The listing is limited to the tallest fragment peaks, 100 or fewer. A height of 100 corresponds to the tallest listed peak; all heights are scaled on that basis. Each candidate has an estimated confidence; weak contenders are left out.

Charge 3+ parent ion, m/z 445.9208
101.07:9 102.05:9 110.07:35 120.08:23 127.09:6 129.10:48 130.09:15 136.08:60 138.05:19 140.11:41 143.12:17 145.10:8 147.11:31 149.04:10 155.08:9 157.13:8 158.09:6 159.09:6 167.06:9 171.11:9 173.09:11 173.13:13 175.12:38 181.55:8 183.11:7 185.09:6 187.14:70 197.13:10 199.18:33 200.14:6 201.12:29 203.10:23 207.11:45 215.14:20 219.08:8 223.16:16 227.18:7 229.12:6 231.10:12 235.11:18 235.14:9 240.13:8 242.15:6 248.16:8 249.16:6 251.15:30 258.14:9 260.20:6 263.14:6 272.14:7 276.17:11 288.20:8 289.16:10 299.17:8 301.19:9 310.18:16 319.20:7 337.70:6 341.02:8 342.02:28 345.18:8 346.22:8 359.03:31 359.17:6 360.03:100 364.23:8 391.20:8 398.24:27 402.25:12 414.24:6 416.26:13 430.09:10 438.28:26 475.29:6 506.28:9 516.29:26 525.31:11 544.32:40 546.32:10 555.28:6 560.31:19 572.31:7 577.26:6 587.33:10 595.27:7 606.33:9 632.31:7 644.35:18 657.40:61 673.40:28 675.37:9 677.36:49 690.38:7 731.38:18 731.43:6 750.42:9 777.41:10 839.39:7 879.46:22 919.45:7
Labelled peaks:
imm. H 110.07
y1-NH3 158.09
y1 175.12
a2 223.16
b2 251.15
y2-NH3 272.14
y2 289.16
b6-H2O++ 337.70
b3-H2O 346.22
b3 364.23
y3 402.25
y4 516.29
y5 587.33
y6 644.35
y7 731.38
Putative IDs: {"HLIGK[+56.0262]SGANINR": "75%"}

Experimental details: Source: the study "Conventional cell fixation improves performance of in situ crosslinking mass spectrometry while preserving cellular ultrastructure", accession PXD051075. Species listed for the study: Escherichia coli and Homo sapiens. Proteins were cut into peptides with trypsin. The fragmentation method was HCD, and the measurements were made on Orbitrap Eclipse.